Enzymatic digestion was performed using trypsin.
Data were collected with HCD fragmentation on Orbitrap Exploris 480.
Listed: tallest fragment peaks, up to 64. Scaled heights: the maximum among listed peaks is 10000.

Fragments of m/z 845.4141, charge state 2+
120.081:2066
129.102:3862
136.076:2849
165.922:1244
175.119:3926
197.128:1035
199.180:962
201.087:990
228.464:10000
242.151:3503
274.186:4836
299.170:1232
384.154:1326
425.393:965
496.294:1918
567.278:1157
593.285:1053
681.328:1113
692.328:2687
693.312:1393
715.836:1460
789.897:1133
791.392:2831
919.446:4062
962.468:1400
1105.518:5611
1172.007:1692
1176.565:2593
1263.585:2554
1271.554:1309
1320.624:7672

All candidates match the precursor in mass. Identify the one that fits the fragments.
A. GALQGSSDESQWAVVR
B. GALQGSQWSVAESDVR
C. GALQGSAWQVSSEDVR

Candidate C. In terms of matched b and y ions, the counts are 6 for A, 6 for B and 10 for C.

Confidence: almost certain, 99%
Labelled peaks: y1 at 175.119, y2 at 274.186, y6 at 692.328, y7 at 791.392, y8 at 919.446, y9 at 1105.518, y10 at 1176.565, y11 at 1263.585, y12 at 1320.624, b3 at 242.151, y13-H2O^2+ at 715.836, b7-H2O at 567.278, internal LQG at 299.170